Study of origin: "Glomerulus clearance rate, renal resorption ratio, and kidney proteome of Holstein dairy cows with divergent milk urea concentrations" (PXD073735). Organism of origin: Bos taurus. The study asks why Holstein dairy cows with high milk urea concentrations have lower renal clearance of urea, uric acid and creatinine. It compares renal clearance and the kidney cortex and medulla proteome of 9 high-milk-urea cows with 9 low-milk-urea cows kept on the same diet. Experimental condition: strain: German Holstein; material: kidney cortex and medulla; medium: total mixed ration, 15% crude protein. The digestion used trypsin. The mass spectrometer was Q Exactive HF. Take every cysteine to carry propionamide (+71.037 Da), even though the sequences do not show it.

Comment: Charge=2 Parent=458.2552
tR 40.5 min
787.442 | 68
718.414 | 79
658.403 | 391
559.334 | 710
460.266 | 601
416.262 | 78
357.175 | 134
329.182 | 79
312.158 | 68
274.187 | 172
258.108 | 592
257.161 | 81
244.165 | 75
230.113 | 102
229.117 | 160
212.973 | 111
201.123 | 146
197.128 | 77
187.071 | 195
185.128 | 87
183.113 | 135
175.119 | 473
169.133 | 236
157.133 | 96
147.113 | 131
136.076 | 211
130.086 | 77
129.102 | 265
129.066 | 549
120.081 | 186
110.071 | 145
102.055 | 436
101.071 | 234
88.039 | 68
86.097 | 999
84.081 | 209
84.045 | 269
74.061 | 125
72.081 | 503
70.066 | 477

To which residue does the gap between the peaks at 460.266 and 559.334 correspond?
Measured gap 99.068 versus residue mass 99.068: a match to valine (V).

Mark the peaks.
175.119 [y1 +R], 274.187 [y2 +V], 460.266 [y3 +W], 559.334 [y4 +V], 658.403 [y5 +V], 787.442 [y6 +E], 129.066 [b2 +AG], 258.108 [b3 +E], 357.175 [b4 +V], 257.161 [y2-17], 101.071 [a2], 230.113 [a3], 329.182 [a4], 187.071 [GE internal], 201.123 [EV-28 internal], 229.117 [EV internal], 72.081 [Imm-V], 84.045 [Imm-E-18], 102.055 [Imm-E]

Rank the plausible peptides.
AGEVVWVR - firm

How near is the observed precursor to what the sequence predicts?
The calculated m/z is 458.2560, so the error is -1.7 ppm.

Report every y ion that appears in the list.
y1, y2, y3, y4, y5 and y6.